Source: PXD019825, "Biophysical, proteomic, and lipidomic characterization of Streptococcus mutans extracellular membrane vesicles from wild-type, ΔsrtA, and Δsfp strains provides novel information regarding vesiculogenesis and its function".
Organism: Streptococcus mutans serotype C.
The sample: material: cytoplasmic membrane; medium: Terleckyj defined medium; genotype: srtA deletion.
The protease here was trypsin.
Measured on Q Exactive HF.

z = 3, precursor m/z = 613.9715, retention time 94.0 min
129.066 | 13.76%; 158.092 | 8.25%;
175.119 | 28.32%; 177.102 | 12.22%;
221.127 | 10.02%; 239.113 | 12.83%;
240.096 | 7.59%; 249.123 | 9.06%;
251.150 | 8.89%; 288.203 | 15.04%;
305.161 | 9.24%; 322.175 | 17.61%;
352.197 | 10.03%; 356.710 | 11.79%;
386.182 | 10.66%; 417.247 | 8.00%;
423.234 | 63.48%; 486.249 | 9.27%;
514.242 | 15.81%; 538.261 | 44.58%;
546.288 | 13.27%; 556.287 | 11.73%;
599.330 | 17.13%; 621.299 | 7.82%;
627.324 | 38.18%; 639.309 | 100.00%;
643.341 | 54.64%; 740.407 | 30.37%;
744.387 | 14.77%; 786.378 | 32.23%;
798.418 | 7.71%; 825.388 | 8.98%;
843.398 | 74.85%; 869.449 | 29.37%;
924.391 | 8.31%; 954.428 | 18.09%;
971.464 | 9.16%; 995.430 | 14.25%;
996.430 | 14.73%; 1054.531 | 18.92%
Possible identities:
1. AGFTHLLEQGFTDTFR, probability 0.99
Mods: none
Molecular formula: C84H122N22O25
Monoisotopic mass: 1838.8951 Da
Error: -1.3 ppm
Backbone bonds with an ion: 11 of 15
Marked peaks: 129.066 = b2, 158.092 = y1-NH3, 175.119 = y1, 221.127 = FT-CO internal, 239.113 = TH internal, 249.123 = FT internal, 251.150 = HL internal, 305.161 = y2-NH3, 352.197 = THL internal, 386.182 = FTH internal, 423.234 = y3, 486.249 = a5, 514.242 = b5, 538.261 = y4, 599.330 = a6, 621.299 = y5-H2O, 627.324 = b6, 639.309 = y5, 740.407 = b7, 786.378 = y6, 825.388 = y7-H2O, 843.398 = y7, 869.449 = b8, 954.428 = y8-NH3, 971.464 = y8, 1054.531 = b10
Probable co-eluting peptide: FDFTHFEAVTPEELR [z=3] - 288.203 = y2, 417.247 = y3, 546.288 = y4, 643.341 = y5, 744.387 = y6, 924.391 = b7, 995.430 = b8